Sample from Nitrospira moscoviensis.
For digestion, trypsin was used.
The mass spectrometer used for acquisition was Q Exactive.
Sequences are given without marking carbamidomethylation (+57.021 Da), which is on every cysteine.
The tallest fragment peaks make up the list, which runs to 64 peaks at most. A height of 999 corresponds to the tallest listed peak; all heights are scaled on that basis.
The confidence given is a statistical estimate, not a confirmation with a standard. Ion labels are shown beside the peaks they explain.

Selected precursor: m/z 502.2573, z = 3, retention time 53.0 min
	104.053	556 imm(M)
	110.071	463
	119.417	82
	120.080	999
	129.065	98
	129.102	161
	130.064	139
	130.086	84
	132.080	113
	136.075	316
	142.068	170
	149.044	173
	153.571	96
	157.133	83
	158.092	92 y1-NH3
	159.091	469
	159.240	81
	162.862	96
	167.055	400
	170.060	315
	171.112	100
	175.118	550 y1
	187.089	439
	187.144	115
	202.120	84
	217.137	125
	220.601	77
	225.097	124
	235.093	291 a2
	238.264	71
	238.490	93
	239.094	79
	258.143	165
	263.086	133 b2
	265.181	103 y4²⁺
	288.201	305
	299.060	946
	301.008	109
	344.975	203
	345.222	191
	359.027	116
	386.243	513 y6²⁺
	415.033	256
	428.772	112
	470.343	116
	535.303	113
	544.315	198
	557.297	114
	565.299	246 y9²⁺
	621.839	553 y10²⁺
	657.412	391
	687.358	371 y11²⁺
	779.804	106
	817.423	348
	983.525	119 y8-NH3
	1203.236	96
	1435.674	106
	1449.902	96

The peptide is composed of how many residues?
Peptide length = 12 residues.

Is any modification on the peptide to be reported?
No, there is none to report.

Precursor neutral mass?
1503.750 Da, from (m/z − 1.00728) × 3.

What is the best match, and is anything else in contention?
MMIENDLEVVRR
P(correct): 0.99

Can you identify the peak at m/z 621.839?
m/z 621.839 corresponds to y10²⁺, i.e. the last 10 residues (IENDLEVVRR), charge 2+.